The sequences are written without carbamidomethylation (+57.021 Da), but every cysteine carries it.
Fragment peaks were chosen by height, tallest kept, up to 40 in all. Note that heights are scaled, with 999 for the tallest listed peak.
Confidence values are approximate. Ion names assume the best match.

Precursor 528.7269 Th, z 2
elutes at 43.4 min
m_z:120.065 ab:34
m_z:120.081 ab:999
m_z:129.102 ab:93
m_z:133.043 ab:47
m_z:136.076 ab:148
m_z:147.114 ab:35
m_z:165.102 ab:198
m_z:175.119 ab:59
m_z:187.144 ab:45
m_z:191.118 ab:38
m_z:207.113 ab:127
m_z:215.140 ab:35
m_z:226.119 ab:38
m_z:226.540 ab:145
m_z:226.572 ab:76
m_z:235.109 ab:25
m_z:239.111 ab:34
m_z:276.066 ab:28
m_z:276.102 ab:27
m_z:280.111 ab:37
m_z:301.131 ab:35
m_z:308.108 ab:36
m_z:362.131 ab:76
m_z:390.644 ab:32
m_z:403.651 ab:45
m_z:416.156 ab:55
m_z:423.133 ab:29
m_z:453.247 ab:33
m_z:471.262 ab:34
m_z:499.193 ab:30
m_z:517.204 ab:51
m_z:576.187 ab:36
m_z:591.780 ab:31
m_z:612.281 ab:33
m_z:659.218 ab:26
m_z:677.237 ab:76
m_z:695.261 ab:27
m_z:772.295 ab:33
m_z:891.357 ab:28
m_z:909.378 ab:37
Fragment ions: 120.065 [y(1) +T], 909.378 [y(7)], 308.108 [b(2) +FC], 423.133 [b(3) +D], 362.131 [b(5)^2+ +YH], 215.140 [y(2)-18], 453.247 [y(4)-18], 403.651 [b(6)-18^2+], 280.111 [a(2)], 239.111 [internal HT], 276.066 [internal CD], 301.131 [internal YH], 416.156 [internal DYH], 517.204 [internal DYHT], 576.187 [internal CDYH], 120.081 [imm(F)], 133.043 [imm(C(cam))], 136.076 [imm(Y)]
Top candidate: FCDYHTLT
Match probability: 0.85
Lower-ranked matches: none close
Molecular formula: C47H65N11O15S; Monoisotopic mass: 1055.4382 Da; Error: +1.0 ppm; Intensity explained: 59%; Cleavages seen: 5 of 7; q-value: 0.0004; Cleavage: one end was not made by the enzyme; Stretches of unproven order: Y4-H5, T6-L7

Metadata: Derived from Fervidobacterium changbaicum. Experimental condition: strain: CBS-1; genome: CP026721. Protein cleavage by trypsin. Spectra were acquired on Orbitrap Exploris 480.